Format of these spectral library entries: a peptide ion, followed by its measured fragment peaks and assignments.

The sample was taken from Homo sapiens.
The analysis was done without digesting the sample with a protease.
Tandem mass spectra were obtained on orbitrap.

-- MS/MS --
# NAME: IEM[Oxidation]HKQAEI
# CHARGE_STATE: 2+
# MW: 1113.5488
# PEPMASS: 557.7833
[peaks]
- 84.044	53 (imm E-H2O)
- 84.082	196 (imm K-NH3)
- 86.098	1000 (imm L/I)
- 102.056	53 (imm E)
- 110.072	240 (imm H)
- 129.103	426
- 132.102	207 (y1+)
- 173.093	38 (int AE-CO)
- 197.129	109
- 201.089	134 (int AE)
- 215.140	345 (a2+)
- 217.462	83
- 240.134	73
- 243.135	550 (b2+)
- 266.162	64 (int HK)
- 267.107	64
- 390.172	32 (b3+)
- 392.194	76 (b6++)
- 413.198	31 (int M[Oxidation]HK)
- 426.690	31
- 460.735	28
- 466.751	27
- 478.236	81
- 483.230	63 (b8-H2O++)
- 489.742	27
- 498.752	66
- 499.240	104
- 516.780	52
- 517.269	29
- 525.289	56
- 525.789	209
- 526.277	105
- 527.227	29 (b4+)
- 588.335	145 (y5+)
- 591.327	29 (b5-CH4SO+)
- 594.300	65
- 612.292	32
- 641.270	72
- 655.327	55 (b5+)
- 677.339	68
- 705.330	29
- 725.400	171 (y6+)
- 741.336	118
- 765.358	28 (b6-H2O+)
- 769.328	101
- 783.380	36 (b6+)
- 790.415	96
- 808.430	246 (y7-CH4SO+)
- 812.316	34
- 826.423	115 (a7+)
- 852.362	35
- 854.413	324 (b7+)
- 866.413	36
- 870.368	173
- 872.437	335 (y7+)
- 891.469	65
- 919.459	393 (b8-CH4SO+)
- 937.474	197 (y8-CH4SO+)
- 983.464	723 (b8+)
- 984.452	28 (y8-NH3+)
- 1001.474	395 (y8+)
- 1079.542	46
- 1096.544	60
- 1114.564	748 (precursor+)
ID confidence: 99%

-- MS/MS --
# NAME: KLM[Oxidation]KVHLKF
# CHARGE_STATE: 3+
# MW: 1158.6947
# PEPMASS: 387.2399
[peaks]
- 84.045	98
- 84.082	1000 (imm K-NH3)
- 86.097	389 (imm L/I)
- 87.080	81
- 100.088	50
- 102.056	65
- 110.072	71 (imm H)
- 112.088	141
- 120.081	713 (imm F)
- 129.103	650
- 133.053	96
- 166.087	186 (y1+)
- 169.134	45
- 171.100	276
- 171.149	96
- 180.102	49
- 189.124	123
- 197.166	88
- 199.145	96
- 217.215	47
- 223.584	54
- 228.144	46
- 239.090	108
- 242.186	73 (b2+)
- 251.150	99
- 272.092	72
- 288.204	57
- 294.182	73 (y2+)
- 311.183	67
- 314.182	66
- 377.227	53 (b6++)
- 379.246	47 (int HLK)
- 385.220	104
- 427.766	84
- 435.741	51
- 459.759	50
- 466.312	56
- 498.311	96
- 544.326	182 (y4+)
- 561.350	78
- 625.346	63
- 628.228	127
- 646.332	77
- 739.262	168
- 771.473	56
- 808.279	69
- 824.318	49
- 826.284	69
- 854.278	80
- 866.529	134 (b7+)
- 873.462	78
- 884.521	87
- 899.387	57
- 938.400	145
- 955.422	718
- 967.612	206 (y8-CH4SO+)
- 1012.442	181
- 1012.621	86
- 1031.610	126 (y8+)
- 1038.421	470
- 1049.437	232
- 1067.448	157
- 1078.679	339
- 1142.678	247
ID confidence: 99%

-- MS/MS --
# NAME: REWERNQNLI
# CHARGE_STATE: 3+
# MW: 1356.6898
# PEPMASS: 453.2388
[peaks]
- 102.056	13 (imm E)
- 110.072	16
- 120.081	16
- 129.103	40
- 130.066	14
- 132.102	103 (y1+)
- 136.076	16
- 218.892	11
- 222.622	20
- 286.152	15 (b2+)
- 379.192	18 (b5++)
- 422.216	10
- 472.229	19 (b3+)
- 508.758	17
- 509.250	12
- 564.293	11
- 591.298	35
- 601.277	17 (b4+)
- 871.420	61 (b6+)
- 888.442	41
- 971.481	100 (a7+)
- 982.460	14 (b7-NH3+)
- 999.478	313 (b7+)
- 1068.499	70
- 1085.526	315 (a8+)
- 1096.498	122 (b8-NH3+)
- 1113.521	1000 (b8+)
- 1198.610	546 (a9+)
- 1209.583	63 (b9-NH3+)
- 1226.604	163 (b9+)
ID confidence: 99%